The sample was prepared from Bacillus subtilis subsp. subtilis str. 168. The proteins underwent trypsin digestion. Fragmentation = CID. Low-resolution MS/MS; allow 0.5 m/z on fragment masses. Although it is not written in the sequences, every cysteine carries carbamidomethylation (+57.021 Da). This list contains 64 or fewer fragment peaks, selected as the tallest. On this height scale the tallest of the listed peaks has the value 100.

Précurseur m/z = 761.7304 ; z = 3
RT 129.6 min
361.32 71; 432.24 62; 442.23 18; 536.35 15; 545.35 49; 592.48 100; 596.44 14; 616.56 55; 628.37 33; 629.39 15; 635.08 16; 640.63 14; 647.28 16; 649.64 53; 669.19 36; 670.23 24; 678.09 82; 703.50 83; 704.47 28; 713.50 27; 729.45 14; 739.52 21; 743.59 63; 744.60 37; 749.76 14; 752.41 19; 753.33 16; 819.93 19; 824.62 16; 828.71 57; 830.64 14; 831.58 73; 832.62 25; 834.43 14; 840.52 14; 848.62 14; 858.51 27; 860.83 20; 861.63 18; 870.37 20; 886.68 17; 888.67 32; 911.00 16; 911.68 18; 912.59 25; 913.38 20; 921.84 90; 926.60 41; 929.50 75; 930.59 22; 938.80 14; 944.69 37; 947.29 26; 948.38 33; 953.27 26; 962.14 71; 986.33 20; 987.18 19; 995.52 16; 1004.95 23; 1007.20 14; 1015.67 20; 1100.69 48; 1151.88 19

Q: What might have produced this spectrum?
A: GVDVAWETAGNPAALQSALASVR
Chance of being right: 0.99
Other contenders: -

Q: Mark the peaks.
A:
* 361.32 = y3
* 432.24 = y4
* 442.23 = b5
* 545.35 = y5
* 592.48 = y12++
* 616.56 = y6
* 628.37 = b6
* 629.39 = b6 M+1
* 635.08 = b13++
* 640.63 = y13-H2O++
* 649.64 = y13++
* 678.09 = y14++
* 703.50 = y7
* 704.47 = y7 M+1
* 713.50 = y15++
* 729.45 = a7
* 739.52 = b7-H2O
* 828.71 = y17++
* 831.58 = y8
* 832.62 = y8 M+1
* 834.43 = b17++
* 840.52 = b8-H2O
* 858.51 = b8
* 921.84 = y18++
* 926.60 = b19++
* 929.50 = b9
* 930.59 = b9 M+1
* 944.69 = y9
* 953.27 = b20-H2O++
* 962.14 = b20++
* 1015.67 = y10
* 1100.69 = b11

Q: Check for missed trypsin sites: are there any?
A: No.

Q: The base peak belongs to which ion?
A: At m/z 592.48 the ion is y12++, which denotes the last 12 residues (PAALQSALASVR), charge 2+.

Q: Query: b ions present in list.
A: b5, b6, b8, b9, b11, b13, b17, b19 and b20.

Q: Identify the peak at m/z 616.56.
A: m/z 616.56 is labelled y6, which refers to the last 6 residues (ALASVR), charge 1+.